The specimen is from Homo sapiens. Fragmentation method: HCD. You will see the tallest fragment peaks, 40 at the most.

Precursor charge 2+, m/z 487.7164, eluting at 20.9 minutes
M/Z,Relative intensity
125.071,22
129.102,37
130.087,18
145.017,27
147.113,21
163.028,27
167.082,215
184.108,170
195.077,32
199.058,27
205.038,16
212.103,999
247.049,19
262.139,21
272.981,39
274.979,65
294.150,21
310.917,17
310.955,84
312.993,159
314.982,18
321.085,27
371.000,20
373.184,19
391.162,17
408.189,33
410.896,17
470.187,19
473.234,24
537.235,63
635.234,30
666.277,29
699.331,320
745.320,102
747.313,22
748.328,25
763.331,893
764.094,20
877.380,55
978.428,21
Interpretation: PNPEENM[Oxidation]K (confidence 0.99)
Modified residues: oxidation on M7
Molecular formula: C39H63N11O16S
Calculated mass: 973.4175 Da
Precursor error: +0.8 ppm
Matched intensity: 75%
Order taken from the database: none
Fragment ions: y1 (147.113), y2 (294.150), y3 (408.189), y4 (537.235), y5 (666.277), y6 (763.331), y7 (877.380), b2 (212.103), y1-18 (129.102), y1-17 (130.087), y3-17 (391.162), y4-64 (473.234), y6-64 (699.331), y6-18 (745.320), b2-17 (195.077), a2 (184.108), int NPEE (470.187)